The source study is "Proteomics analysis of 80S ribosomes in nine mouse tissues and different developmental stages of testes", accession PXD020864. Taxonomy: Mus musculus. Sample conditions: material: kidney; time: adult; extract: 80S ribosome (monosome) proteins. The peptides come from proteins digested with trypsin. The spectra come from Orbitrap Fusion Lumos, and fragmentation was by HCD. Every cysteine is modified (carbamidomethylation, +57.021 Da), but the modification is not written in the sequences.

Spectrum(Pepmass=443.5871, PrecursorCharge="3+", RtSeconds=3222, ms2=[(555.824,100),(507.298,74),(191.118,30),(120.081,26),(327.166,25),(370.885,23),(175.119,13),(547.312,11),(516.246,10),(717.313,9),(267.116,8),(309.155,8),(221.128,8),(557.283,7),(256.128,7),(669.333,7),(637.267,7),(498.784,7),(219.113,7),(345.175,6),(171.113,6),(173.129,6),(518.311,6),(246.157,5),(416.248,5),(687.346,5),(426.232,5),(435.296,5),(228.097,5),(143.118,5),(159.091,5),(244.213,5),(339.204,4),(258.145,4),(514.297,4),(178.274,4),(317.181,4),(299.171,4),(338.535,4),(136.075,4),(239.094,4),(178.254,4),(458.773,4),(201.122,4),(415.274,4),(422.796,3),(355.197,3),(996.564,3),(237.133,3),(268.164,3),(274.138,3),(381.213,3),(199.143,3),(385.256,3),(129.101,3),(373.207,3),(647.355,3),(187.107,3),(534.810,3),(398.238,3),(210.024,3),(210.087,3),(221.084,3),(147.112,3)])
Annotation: 555.824 y9^2, 507.298 y8^2, 191.118 a2, 120.081 imm(F), 370.885 y9^3, 175.119 y1, 547.312 y9-NH3^2, 498.784 y8-NH3^2, 219.113 b2, 518.311 y4, 338.535 y8^3, 458.773 y7^2, 996.564 y8-NH3, 647.355 y5
Assignment: AFPPLREPVFR, confident, 99%
Modified residues: none; Elemental formula: C64H97N17O14; Mass error: -0.5 ppm; Share of listed intensity explained: 55%; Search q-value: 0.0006; Source protein: Small ribosomal subunit protein mS23 (Mrps23, Q8VE22); Position in protein: 37-47; Protein's organism: Mus musculus; Precursor neutral mass: 1327.739 Da